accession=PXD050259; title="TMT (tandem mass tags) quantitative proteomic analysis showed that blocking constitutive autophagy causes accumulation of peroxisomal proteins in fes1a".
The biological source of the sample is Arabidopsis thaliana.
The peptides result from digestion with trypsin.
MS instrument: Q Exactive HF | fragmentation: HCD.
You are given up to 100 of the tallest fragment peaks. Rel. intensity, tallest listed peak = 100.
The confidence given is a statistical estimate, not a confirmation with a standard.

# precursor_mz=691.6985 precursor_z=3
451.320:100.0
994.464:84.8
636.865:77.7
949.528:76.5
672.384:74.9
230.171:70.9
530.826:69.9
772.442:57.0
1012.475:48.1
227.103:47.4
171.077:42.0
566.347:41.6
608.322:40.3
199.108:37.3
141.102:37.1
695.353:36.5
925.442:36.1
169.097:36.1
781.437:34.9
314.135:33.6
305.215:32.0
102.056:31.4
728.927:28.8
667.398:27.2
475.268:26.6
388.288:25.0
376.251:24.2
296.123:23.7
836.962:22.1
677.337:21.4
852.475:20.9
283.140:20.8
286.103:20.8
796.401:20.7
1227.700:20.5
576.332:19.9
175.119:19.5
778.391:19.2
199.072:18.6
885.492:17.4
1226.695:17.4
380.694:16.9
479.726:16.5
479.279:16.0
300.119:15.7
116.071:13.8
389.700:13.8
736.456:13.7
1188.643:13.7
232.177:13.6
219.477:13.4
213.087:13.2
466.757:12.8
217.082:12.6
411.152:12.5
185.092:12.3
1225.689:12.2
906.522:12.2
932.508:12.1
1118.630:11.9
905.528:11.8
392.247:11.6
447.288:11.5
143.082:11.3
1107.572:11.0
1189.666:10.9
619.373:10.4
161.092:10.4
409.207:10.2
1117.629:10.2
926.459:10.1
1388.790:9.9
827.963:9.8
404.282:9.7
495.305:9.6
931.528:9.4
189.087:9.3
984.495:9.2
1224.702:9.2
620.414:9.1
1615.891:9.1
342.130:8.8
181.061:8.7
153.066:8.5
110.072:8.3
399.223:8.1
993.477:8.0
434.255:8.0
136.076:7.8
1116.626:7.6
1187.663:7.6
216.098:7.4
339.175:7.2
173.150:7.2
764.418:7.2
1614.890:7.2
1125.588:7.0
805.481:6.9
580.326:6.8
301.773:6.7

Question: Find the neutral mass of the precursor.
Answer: 2072.074 Da, the result of (m/z minus 1.00728) times 3.

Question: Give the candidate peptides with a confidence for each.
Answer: STDPESIAPDAPRPTSK[+304.2071] (near certain)

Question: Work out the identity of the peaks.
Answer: 451.320 y1; 736.456 y4; 495.305 y6(2+); 530.826 y7(2+); 636.865 y9(2+); 672.384 y10(2+); 728.927 y11(2+); 772.442 y12(2+); 836.962 y13(2+); 885.492 y14(2+); 189.087 b2; 827.963 y13-H2O(2+); 171.077 b2-H2O; 286.103 b3-H2O; 161.092 a2; 296.123 int(TDP-H2O); 314.135 int(TDP); 342.130 int(DPE); 102.056 imm. E; 305.215 tag ion

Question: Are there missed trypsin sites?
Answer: None present.

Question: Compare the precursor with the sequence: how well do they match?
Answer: Error in ppm: +1.3 (calculated m/z 691.6976).